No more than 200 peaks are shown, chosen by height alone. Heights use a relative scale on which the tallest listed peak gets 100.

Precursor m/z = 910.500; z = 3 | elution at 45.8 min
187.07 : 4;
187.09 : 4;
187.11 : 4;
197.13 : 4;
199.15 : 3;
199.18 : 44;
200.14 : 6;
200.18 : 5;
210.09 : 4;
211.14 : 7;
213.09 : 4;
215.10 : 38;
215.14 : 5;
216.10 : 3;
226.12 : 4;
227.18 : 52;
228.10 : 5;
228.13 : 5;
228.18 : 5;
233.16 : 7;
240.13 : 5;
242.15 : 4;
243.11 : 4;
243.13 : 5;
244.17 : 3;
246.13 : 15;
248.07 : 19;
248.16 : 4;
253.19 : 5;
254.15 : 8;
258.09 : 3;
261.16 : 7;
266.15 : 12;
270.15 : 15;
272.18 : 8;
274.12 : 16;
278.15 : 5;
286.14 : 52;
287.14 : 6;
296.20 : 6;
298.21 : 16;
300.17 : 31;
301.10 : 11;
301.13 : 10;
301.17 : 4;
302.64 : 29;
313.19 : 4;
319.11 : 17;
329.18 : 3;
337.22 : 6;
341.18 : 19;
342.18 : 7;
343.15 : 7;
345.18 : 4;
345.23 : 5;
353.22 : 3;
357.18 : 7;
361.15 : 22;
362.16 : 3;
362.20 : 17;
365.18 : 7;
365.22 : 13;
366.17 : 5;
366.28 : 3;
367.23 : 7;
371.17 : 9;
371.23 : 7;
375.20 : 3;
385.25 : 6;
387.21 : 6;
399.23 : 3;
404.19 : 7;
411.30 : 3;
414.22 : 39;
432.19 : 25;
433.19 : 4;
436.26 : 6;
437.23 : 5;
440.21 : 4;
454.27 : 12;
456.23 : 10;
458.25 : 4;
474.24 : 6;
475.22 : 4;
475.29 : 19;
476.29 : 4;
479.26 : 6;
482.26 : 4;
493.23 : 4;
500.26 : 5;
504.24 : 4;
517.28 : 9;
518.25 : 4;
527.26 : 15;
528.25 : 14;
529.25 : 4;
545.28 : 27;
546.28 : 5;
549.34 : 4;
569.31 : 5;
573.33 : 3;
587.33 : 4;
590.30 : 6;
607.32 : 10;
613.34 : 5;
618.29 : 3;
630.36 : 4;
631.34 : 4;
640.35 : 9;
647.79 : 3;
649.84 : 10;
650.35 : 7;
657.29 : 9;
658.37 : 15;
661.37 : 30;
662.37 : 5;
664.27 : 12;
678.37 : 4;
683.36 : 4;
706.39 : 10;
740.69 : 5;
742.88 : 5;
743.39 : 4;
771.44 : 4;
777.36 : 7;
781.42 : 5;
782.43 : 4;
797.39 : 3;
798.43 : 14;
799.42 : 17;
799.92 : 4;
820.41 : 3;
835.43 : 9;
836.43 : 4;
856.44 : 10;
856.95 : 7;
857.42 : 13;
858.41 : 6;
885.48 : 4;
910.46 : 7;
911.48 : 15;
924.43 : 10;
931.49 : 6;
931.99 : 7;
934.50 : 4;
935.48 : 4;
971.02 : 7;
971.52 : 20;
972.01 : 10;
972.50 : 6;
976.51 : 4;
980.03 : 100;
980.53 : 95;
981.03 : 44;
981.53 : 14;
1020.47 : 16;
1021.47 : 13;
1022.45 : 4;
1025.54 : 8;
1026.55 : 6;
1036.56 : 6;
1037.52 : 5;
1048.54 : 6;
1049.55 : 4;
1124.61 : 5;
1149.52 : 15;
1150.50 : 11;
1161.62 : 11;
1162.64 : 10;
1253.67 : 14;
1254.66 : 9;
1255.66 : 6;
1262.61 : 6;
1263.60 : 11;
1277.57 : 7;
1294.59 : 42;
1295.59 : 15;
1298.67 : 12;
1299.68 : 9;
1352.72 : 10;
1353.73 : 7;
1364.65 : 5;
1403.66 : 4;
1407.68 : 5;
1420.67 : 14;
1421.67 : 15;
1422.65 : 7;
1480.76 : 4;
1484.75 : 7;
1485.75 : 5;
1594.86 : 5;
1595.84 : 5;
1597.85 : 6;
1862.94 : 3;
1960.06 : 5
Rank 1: ILASC[Carbamidomethyl]IIPPAVNQVEVNIHWLNTK
Reliability: high, 99%
Formula: C124H201N33O34S
Monoisotopic mass: 2728.4734 Da
Bonds covered: 17 of 23
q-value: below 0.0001
Protein: Aldo keto reductase family 1 member B4 (EmuJ_000156400, A0A087VZW9)
Neutral mass: 2728.478 Da
Stretches of unproven order: P9-V11, N12-Q13, N17-I18, T23-K24
Matched peaks: a(2) at 199.18, a(2) M+1 at 200.18, b(2) at 227.18, b(2) M+1 at 228.18, y(2) at 248.16, int. PPA at 266.15, b(3) at 298.21, int. ASC[Carbamidomethyl]-18 at 301.10, int. ASC[Carbamidomethyl] at 319.11, int. LNT at 329.18, int. VNQ at 342.18, int. SC[Carbamidomethyl]I-18 at 343.15, y(3)-17 at 345.18, int. QVE at 357.18, int. SC[Carbamidomethyl]I at 361.15, int. SC[Carbamidomethyl]I M+1 at 362.16, y(3) at 362.20, int. PPAV at 365.22, b(4)-18 at 367.23, b(4) at 385.25, int. C[Carbamidomethyl]II at 387.21, int. LASC[Carbamidomethyl] at 432.19, int. LASC[Carbamidomethyl] M+1 at 433.19, int. SC[Carbamidomethyl]II at 474.24, y(4) at 475.29, y(4) M+1 at 476.29, int. PPAVN at 479.26, a(5) at 517.28, b(5)-18 at 527.26, b(5) at 545.28, b(5) M+1 at 546.28, int. PPAVNQ at 607.32, b(6)-18 at 640.35, b(6) at 658.37, y(5) at 661.37, y(5) M+1 at 662.37, b(7) at 771.44, y(6)-17 at 781.42, y(6) at 798.43, y(16)^2+ at 931.49, y(16)^2+ M+1 at 931.99, y(17)-18^2+ at 971.02, y(17)-17^2+ at 971.52, y(17)^2+ at 980.03, y(17)^2+ M+1 at 980.53, y(17)^2+ M+2 at 981.03, y(17)^2+ M+3 at 981.53, y(8) at 1025.54, y(8) M+1 at 1026.55, y(18)^2+ at 1036.56, y(9) at 1124.61, y(10) at 1253.67, y(11) at 1352.72, y(11) M+1 at 1353.73, y(13) at 1594.86
Likely also present: LWNLPC[Carbamidomethyl]IFIC[Carbamidomethyl]ENNK (2+, m/z 910.95): y(2) at 261.16, b(2) at 300.17, y(3) at 375.20, b(3) at 414.22, y(4) at 504.24, y(5) at 664.27, y(6) at 777.36, y(7) at 924.43, y(10) at 1294.59, y(11) at 1407.68

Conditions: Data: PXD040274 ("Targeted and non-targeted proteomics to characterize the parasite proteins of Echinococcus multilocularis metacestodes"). Species of origin: Echinococcus multilocularis. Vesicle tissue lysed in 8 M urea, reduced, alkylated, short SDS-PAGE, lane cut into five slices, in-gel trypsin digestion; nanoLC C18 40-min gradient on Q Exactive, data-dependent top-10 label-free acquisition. Recorded for this sample: material: metacestode vesicle tissue; method: nanoLC C18, Q Exactive, data-dependent label-free. The protein sample was treated with trypsin for digestion. How were the ions fragmented? By HCD.